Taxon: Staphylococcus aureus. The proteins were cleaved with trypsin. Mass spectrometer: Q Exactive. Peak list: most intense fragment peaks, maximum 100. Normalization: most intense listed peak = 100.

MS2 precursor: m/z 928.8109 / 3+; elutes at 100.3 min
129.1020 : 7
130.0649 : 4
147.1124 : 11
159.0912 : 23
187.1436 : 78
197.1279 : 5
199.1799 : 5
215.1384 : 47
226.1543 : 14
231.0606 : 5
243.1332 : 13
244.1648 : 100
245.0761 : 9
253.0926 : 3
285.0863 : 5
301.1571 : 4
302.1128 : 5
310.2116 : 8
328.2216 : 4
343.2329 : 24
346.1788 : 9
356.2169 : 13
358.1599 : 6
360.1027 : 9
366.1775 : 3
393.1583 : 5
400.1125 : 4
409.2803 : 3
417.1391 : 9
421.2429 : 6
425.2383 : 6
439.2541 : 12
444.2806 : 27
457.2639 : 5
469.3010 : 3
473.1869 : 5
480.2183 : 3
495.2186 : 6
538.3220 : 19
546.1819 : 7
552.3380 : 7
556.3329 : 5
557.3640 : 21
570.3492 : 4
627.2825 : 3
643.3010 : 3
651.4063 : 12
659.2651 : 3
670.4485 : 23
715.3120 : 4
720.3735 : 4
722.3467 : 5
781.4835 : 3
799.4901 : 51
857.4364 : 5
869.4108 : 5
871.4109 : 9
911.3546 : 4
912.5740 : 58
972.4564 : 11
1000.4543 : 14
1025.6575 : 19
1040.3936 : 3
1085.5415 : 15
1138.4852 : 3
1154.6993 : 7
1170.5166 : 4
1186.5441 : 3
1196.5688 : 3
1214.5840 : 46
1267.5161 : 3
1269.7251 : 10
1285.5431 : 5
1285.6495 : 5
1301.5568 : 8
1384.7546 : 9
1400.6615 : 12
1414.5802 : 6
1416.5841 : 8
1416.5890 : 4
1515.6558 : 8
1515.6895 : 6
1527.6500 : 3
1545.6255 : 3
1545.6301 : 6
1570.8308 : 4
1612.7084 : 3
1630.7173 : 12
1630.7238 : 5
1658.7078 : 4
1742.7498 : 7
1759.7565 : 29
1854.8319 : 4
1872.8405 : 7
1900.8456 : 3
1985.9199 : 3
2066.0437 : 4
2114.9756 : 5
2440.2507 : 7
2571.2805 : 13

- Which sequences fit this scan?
  TLMFNIHDLEWDDELLELLTVPK
Conf.: firm

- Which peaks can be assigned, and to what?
  y1 147.1124; y2 244.1648; y3 343.2329; y4 444.2806; y5 557.3640; y6 670.4485; y7 799.4901; y8 912.5740; y9 1025.6575; y10 1154.6993; y11 1269.7251; y12 1384.7546; y13 1570.8308; y21++ 1285.6495; b2 215.1384; b3 346.1788; b6 720.3735; b7 857.4364; b8 972.4564; b9 1085.5415; b10 1214.5840; b11 1400.6615; b12 1515.6895; b13 1630.7238; b14 1759.7565; b15 1872.8405; b16 1985.9199; b17 2114.9756; y1-H2O 129.1020; y2-H2O 226.1543; y7-H2O 781.4835; b2-H2O 197.1279; b10-H2O 1196.5688; b13-H2O 1612.7084; b15-H2O 1854.8319; a2 187.1436; int DD 231.0606; int LE 243.1332; int DE 245.0761; int HD 253.0926; int WD 302.1128; int LLT-H2O 310.2116; int LLT 328.2216; int ELL 356.2169; int DLE 358.1599; int DDE 360.1027; int IHD 366.1775; int MFN 393.1583; int WDD 417.1391; int ELLT 457.2639; int LLEL 469.3010; int DDEL 473.1869; int NIHD 480.2183; int HDLE 495.2186; int EWDD 546.1819; W immonium 159.0912

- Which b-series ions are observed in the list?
  b2, b3, b6, b7, b8, b9, b10, b11, b12, b13, b14, b15, b16 and b17.

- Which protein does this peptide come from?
  Glycerol kinase (glpK, P63741), residues 188 to 210.

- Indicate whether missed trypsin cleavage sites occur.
  No.

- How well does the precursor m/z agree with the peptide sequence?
  The calculated m/z comes out at 928.8103, for an error of +0.6 ppm.